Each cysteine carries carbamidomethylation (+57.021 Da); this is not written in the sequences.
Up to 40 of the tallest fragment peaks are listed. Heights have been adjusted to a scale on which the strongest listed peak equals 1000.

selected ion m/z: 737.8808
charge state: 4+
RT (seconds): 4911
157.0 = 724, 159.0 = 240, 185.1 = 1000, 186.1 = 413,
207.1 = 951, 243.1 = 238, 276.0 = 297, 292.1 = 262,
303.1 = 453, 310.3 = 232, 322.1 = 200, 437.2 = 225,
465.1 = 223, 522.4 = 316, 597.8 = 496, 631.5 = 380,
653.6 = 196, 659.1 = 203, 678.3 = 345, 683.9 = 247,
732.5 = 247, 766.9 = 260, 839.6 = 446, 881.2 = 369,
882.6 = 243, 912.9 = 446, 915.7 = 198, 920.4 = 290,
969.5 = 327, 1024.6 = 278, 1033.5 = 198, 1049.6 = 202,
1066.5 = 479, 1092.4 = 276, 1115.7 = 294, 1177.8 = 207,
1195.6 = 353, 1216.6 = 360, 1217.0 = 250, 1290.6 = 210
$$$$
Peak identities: 157.0 a2 or y1-18, 185.1 b2, 522.4 y4, 597.8 y10^2, 766.9 y13-17^2 or y13-18^2, 839.6 y14^2, 881.2 y7, 912.9 y15^2, 969.5 y16^2, 1024.6 y17-18^2, 1033.5 y17^2, 1049.6 y9-17, 1066.5 y9, 1216.6 y20^2, 1290.6 y11-17
Assignment: ALVSFSDYQIFQELIKGKEDDSFLR (confidence 90%)
Modified residues: none; Molecular formula: C135H206N32O42; Theoretical neutral mass: 2947.4967 Da; Precursor error: -0.9 ppm; Matched intensity: 45%; Bonds covered: 10 of 24; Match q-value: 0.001; Protein: DNA-directed RNA polymerase I subunit RPA2 (POLR1B, Q9H9Y6); Location: 255-279; Species: Homo sapiens

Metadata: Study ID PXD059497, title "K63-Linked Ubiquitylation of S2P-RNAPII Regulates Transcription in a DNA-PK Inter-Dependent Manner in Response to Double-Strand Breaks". The sample derives from Homo sapiens. Sample conditions: strain: U2OS; material: cell lysate immunoprecipitate; treatment: neocarzinostatin; time: 2 h; antibody: S2P-RNAPII; extract: immunoprecipitation, on-bead digestion. The sample was digested using trypsin. Instrument and fragmentation method: Orbitrap Fusion Lumos, HCD. Low-resolution MS/MS; allow 0.5 m/z on fragment masses.